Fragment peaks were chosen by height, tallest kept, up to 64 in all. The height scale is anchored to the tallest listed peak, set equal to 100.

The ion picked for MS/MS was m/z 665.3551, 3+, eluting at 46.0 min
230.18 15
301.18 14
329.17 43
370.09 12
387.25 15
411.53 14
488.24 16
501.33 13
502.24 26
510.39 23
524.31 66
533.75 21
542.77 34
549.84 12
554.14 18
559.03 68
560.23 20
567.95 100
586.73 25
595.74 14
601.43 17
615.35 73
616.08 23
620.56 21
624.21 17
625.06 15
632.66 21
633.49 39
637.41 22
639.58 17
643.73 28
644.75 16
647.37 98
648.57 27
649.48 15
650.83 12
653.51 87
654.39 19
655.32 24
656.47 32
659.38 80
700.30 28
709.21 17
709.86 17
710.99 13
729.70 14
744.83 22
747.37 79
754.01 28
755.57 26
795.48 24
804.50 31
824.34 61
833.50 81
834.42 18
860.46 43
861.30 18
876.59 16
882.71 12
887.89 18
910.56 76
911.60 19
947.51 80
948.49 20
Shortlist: {"(tmt)-VPAASPSAHSISTATPDR": 0.99}
Modified residues: a TMT 6/10/11-plex tag on the N-terminus; Chemical formula: C82[13C]4H141N24[15N]O29; Order not fixed by the main ion series: P2-S5, P6-A8, S12-A14, P16-R18
Peak identities: y3+ at 387.25, y4+ at 488.24, y7+ at 747.37, y8+ at 860.46, y9+ at 947.51, y10++ at 542.77, y17++ at 833.50, b1+ at 329.17, b5+ at 655.32, b9++ at 524.31, b10++ at 567.95, b14++ at 754.01, b15++ at 804.50, b5-H2O+ at 637.41, b11-H2O++ at 615.35, a1+ at 301.18, b8+ or b17++ at 910.56, precursor-H2O+++ at 659.38, y8+ isotope at 861.30, y9+ isotope at 948.49

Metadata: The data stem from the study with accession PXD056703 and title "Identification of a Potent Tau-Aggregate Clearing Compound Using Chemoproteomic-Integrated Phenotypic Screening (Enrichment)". Biological source: Homo sapiens. Sample conditions: strain: SH-SY5Y; material: cell lysate; extract: streptavidin enrichment of probe-labelled proteins. Digestion of the proteins employed trypsin. Which instrument and fragmentation? Orbitrap Fusion Lumos and CID. Fragment m/z values are accurate only to about 0.5.